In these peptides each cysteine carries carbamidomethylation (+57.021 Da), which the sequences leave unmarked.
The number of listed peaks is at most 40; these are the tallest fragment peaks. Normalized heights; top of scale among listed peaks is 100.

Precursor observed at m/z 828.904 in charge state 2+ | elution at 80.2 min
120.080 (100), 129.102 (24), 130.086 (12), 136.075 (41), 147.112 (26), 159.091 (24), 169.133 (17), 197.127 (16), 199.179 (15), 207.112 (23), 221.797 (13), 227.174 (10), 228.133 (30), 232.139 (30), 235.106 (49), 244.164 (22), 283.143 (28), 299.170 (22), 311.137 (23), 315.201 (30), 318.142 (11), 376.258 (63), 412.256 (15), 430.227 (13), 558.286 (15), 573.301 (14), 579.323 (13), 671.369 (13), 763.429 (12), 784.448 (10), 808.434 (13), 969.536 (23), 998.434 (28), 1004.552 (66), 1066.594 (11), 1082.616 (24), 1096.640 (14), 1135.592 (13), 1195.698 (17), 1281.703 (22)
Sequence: ADFSTMPVTQFWVK, probable, 90%
Calculated monoisotopic mass: 1655.8018 Da; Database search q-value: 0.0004; Protein: SCAN domain containing 3 (Zbed5, B2RPU8); Position in protein: 670-683; Neutral mass: 1655.793 Da; Residues the ladder does not order: A1-T5, P7-V8, T9-Q10, F11-V13
Peaks accounted for:
120.080 100 imm F
129.102 24 y_1-H2O
130.086 12 y_1-NH3
136.075 41 none
147.112 26 y_1
159.091 24 imm W
169.133 17 none
197.127 16 none
199.179 15 none
207.112 23 none
221.797 13 none
227.174 10 none
228.133 30 none
232.139 30 none
235.106 49 none
244.164 22 none
283.143 28 none
299.170 22 none
311.137 23 none
315.201 30 none
318.142 11 none
376.258 63 none
412.256 15 none
430.227 13 none
558.286 15 none
573.301 14 int(PVTQF)
579.323 13 y_4
671.369 13 none
763.429 12 none
784.448 10 none
808.434 13 y_6
969.536 23 none
998.434 28 none
1004.552 66 y_8
1066.594 11 none
1082.616 24 none
1096.640 14 none
1135.592 13 y_9
1195.698 17 none
1281.703 22 none

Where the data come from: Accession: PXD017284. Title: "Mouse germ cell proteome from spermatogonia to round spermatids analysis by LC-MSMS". The analysed material came from Mus musculus. Conditions of this sample: material: male germ cells; fraction: fraction 5. The protease here was trypsin. Spectra from Q Exactive HF, fragmentation method HCD.